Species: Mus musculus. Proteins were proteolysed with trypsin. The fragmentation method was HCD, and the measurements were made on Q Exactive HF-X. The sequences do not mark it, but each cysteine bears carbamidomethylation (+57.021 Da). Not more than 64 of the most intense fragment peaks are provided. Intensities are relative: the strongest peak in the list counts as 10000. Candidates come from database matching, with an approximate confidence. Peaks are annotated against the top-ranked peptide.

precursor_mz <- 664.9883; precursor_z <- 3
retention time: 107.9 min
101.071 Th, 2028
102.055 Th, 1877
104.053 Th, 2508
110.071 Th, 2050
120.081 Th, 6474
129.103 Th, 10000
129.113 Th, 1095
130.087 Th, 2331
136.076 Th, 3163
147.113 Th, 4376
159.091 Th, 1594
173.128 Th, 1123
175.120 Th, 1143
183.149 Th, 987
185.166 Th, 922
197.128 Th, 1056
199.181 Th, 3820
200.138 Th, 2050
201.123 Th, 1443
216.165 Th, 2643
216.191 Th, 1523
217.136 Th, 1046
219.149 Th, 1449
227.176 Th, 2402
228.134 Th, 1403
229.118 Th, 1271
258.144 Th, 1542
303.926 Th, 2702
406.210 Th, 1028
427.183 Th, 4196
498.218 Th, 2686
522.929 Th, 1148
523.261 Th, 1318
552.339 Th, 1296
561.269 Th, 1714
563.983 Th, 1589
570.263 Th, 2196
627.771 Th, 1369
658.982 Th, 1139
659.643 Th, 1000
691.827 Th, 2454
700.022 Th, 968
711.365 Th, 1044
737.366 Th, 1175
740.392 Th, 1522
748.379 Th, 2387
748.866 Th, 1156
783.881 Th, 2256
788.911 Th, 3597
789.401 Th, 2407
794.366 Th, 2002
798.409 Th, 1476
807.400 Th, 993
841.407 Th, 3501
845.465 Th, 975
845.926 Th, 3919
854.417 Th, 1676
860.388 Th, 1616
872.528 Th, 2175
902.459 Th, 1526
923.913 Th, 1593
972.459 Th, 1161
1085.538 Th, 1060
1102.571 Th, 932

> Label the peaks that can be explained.
m/z 147.113: y1 +K
m/z 406.210: y3 +MQ
m/z 570.263: y8²⁺
m/z 627.771: y9²⁺ +D
m/z 691.827: y10²⁺ +K
m/z 748.379: y11²⁺ +L
m/z 783.881: y12²⁺ +A
m/z 841.407: y13²⁺ +D
m/z 427.183: b4
m/z 498.218: b5 +A
m/z 854.417: b8 +LKD
m/z 794.366: b13²⁺
m/z 923.913: b15²⁺ +MQ
m/z 129.103: y1-H2O
m/z 130.087: y1-NH3
m/z 258.144: y2-NH3
m/z 561.269: y8-H2O²⁺
m/z 658.982: p-H2O³⁺
m/z 101.071: Imm-Q
m/z 102.055: Imm-E
m/z 104.053: Imm-M
m/z 120.081: Imm-F
m/z 129.113: Imm-R
m/z 159.091: Imm-W

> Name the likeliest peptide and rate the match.
  (pyro)-QSIDALKDWFRDEMQK - secure

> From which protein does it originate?
Eukaryotic translation initiation factor 5B (Eif5b, Q05D44), residues 1185 to 1200.

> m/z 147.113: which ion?
The ion observed at m/z 147.113 is y1. It represents the last residue (K), charge 1+.

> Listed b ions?
b4, b5, b8, b13 and b15.